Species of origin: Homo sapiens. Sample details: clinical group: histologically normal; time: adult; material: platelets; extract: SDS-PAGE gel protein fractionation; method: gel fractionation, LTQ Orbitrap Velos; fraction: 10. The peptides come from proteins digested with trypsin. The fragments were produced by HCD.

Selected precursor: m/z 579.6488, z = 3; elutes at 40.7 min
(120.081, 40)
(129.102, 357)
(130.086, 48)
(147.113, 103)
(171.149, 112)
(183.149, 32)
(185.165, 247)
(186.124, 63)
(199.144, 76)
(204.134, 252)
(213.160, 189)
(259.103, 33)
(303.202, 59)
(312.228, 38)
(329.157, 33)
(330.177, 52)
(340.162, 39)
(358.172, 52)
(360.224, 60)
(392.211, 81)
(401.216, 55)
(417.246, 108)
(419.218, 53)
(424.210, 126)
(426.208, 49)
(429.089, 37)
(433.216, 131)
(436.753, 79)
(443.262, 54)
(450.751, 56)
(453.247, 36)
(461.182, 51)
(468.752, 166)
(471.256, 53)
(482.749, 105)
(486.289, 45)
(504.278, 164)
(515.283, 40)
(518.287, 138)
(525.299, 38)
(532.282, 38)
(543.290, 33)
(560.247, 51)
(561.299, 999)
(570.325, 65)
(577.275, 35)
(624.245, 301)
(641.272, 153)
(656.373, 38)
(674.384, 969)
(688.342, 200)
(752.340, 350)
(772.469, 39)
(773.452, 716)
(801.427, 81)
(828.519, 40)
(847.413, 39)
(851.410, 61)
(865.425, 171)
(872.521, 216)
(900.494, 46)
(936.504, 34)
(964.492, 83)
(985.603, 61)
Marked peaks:
* 147.113 = y1
* 204.134 = y2
* 303.202 = y3
* 360.224 = y4
* 417.246 = y5
* 504.278 = y6
* 561.299 = y7
* 674.384 = y8
* 773.452 = y9
* 872.521 = y10
* 865.425 = b6
* 433.216 = b6++
* 964.492 = b7
* 482.749 = b7++
* 532.282 = b8++
* 129.102 = y1-H2O
* 130.086 = y1-NH3
* 186.124 = y2-H2O
* 543.290 = y7-H2O
* 656.373 = y8-H2O
* 801.427 = b6-CH4SO
* 847.413 = b6-H2O
* 424.210 = b6-H2O++
* 900.494 = b7-CH4SO
* 936.504 = a7
* 171.149 = int. VV-CO
* 185.165 = int. VL-CO
* 199.144 = int. VV
* 213.160 = int. VL
* 259.103 = int. GSGG
* 312.228 = int. VVL
Proposed peptide: (ac)-M(ox)REYKVVVLGSGGVGK
ID confidence: 0.99
Could also be: nothing close
Molecular formula: C76H129N21O23S
Theoretical neutral mass: 1735.9291 Da
Precursor mass error: -2.6 ppm